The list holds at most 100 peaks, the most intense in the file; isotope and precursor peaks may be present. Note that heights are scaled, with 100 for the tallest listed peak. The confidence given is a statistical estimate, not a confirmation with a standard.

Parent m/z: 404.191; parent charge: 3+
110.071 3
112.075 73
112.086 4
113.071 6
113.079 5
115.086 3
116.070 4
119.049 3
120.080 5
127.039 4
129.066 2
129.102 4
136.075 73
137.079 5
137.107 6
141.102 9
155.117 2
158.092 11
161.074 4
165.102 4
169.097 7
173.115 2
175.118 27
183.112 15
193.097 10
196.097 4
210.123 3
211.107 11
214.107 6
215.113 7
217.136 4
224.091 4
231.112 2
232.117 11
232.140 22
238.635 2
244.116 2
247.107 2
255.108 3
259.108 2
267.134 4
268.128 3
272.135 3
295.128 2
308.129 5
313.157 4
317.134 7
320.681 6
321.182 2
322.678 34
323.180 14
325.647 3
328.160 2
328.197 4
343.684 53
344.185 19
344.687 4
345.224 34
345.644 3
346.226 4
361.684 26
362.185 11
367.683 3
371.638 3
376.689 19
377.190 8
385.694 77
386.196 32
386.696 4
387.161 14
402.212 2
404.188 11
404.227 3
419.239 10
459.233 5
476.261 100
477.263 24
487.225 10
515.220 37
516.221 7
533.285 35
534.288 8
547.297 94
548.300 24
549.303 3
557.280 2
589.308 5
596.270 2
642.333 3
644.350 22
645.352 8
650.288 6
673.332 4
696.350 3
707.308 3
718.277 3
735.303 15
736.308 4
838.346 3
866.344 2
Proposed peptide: DRDQYGMIGR
Confidence: confident, 99%
PTMs: none; Share of listed intensity explained: 38%; Cleavages seen: 8 of 9; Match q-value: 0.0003; Protein match: Oleosin Bn-V (P29109); Location: 20-29
Peak annotations: 476.261 = y4+; 136.075 = imm Y; 515.220 = b4+; 533.285 = y5+; 345.224 = y3+; 175.118 = y1+; 477.263 = y4+ isotope; 232.140 = y2+; 735.303 = b6+; 387.161 = b3+; 158.092 = y1-NH3+; 487.225 = a4+; 534.288 = y5+ isotope; 215.113 = y2-NH3+; 516.221 = b4+ isotope; 137.079 = imm Y isotope; 459.233 = y4-NH3+; 112.086 = imm R-NH3; 736.308 = b6+ isotope; 328.197 = y3-NH3+; 346.226 = y3+ isotope; 707.308 = a6+; 272.135 = b2+; 838.346 = a7+; 718.277 = b6-NH3+; 696.350 = y6+; 255.108 = b2-NH3+; 866.344 = b7+; 173.115 = y3++; 238.635 = y4++

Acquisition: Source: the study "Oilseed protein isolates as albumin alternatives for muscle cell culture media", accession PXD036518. Protein digestion was performed with trypsin. Spectra were acquired by HCD fragmentation; the instrument was Orbitrap Exploris 480.